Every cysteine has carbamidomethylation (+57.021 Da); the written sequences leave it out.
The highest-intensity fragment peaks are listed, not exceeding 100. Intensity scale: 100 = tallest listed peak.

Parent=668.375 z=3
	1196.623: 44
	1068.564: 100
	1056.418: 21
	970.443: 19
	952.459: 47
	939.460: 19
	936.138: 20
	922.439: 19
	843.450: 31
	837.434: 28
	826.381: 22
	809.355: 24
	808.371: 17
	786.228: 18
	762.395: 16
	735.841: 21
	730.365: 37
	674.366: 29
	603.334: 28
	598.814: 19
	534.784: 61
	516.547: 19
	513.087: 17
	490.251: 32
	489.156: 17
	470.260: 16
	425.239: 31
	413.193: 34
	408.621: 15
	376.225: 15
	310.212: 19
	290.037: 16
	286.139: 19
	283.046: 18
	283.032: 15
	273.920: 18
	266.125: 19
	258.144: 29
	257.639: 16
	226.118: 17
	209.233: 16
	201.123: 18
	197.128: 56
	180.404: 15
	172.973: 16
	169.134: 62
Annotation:
* 226.12 = int. GAP
* 286.14 = int. DIG
* 310.21 = int. PVL
* 425.24 = int. PVLD
* 534.78 = y9(2+)
* 598.81 = y11(2+)
* 730.37 = y6
* 843.45 = y7
* 1068.56 = y9
* 1196.62 = y11
Possible identities:
* LGVPVLDIGAPQLSMHSIR, 0.60
Neutral mass: 2002.103 Da
Further peaks fit a co-eluting peptide: QHFPSTQLLDYALDVEK, 3+, precursor 668.67. Ions: b2 266.13, b3 413.19, y4 490.25, y5 603.33, b7 826.38, y7 837.43, y8 952.46

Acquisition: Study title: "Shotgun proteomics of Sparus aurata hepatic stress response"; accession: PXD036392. Sample origin: Sparus aurata. Recorded for this sample: material: liver; trial: net handling; time: 45 days. Digested with trypsin. Data were collected on Q Exactive.